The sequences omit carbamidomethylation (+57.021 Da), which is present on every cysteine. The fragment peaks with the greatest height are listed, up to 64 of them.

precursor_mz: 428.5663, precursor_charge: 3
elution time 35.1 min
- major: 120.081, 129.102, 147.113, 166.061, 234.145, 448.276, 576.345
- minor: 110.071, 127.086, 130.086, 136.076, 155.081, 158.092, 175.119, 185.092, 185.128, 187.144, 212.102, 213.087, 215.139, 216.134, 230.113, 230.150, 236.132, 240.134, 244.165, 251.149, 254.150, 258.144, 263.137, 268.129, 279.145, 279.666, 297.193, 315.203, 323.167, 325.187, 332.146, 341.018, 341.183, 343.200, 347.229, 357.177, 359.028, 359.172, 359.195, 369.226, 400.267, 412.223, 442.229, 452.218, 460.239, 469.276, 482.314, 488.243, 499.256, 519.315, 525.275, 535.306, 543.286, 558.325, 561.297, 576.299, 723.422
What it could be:
1. TKETTFGATLSK [0.99]
Mass error: +0.1 ppm
Matched intensity: 55%
Bonds covered: 8 of 11
Observed mass: 1282.677 Da
Peak assignments: imm F 120.081, y1-H2O 129.102, y1-NH3 130.086, y1 147.113, TL-CO internal 187.144, GAT-H2O internal 212.102, TL internal 215.139, y2-H2O 216.134, GAT internal 230.113, b2 230.150, y2 234.145, KE-H2O internal 240.134, KE internal 258.144, y6-H2O++ 279.666, ETT internal 332.146, b3-H2O 341.183, GATL internal 343.200, y3 347.229, b3 359.195, b4-H2O 442.229, y4 448.276, b4 460.239, y5 519.315, y6-H2O 558.325

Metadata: The sample originates from Homo sapiens. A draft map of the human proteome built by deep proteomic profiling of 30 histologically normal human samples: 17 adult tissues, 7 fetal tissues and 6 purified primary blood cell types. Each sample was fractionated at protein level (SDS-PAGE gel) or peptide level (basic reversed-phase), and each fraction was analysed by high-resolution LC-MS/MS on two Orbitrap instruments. The sample: clinical group: histologically normal; time: adult; material: frontal cortex; extract: basic reversed-phase peptide fractionation; method: basic reversed-phase fractionation, LTQ Orbitrap Elite; fraction: 22. The sample was digested using trypsin. The data were collected using HCD fragmentation.